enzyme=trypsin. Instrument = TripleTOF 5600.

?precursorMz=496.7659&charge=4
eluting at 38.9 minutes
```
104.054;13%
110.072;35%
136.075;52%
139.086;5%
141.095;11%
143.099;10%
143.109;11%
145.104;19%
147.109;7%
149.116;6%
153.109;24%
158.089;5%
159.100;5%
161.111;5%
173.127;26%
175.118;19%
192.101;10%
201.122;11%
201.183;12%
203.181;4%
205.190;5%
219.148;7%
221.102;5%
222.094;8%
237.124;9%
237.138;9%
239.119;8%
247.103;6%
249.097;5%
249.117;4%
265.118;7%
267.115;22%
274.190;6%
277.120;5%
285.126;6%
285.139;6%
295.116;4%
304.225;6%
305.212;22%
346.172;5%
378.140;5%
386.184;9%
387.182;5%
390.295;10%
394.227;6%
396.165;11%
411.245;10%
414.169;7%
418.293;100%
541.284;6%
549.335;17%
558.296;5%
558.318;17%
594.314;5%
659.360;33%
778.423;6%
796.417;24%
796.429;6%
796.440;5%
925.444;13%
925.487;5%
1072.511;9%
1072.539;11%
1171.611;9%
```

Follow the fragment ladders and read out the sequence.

The precursor appears at m/z 496.7659 with charge 4+; its neutral mass is 1983.034 Da.

y ions: C-terminus first, starting mass water plus a proton (19.018):
y1 175.118: +156.100 = R
y2 274.190: +99.072 = V
y3 411.245: +137.055 = H
y4 558.318: +147.073 = F
y5 659.360: +101.042 = T
y6 796.417: +137.057 = H
y8 1072.539: +276.122 = possibly E + F
y9 1171.611: +99.072 = V
End of the y ladder to MH+: 812.43 = an unassigned stretch

b series, read from the N-terminus, starting from a proton (1.007):
b1 418.293: +417.286 = L/I with the terminal +304.21
b2 549.335: +131.042 = M

Between the cleavages of b 549.335 and y 1171.611, by the precursor mass: 264.10 = possibly T + Y

Sequence with mass gaps: [+304.2054]-LM[264.10]V[276.122]HTFHVR. L is written for L/I.

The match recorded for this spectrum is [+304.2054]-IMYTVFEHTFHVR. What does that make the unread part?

The gap of 264.10 is YT, calculated 264.111.
The gap of 276.122 is FE, calculated 276.111.
The whole peptide comes to 1983.034 Da, against 1983.034 measured.

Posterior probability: 99%
Peaks accounted for:
  104.05 immonium M
  110.07 immonium H
  136.08 immonium Y
  173.13 internal TV-CO
  175.12 y1
  201.12 internal TV
  237.12 internal YT-CO
  265.12 internal YT
  274.19 y2
  277.12 internal FE
  305.21 whole tag
  386.18 internal HTF
  390.30 a1
  394.23 y3-NH3
  411.25 y3
  418.29 b1
  541.28 y4-NH3
  549.34 b2
  558.32 y4
  659.36 y5
  778.42 y6-H2O
  796.42 y6
  1072.54 y8
  1171.61 y9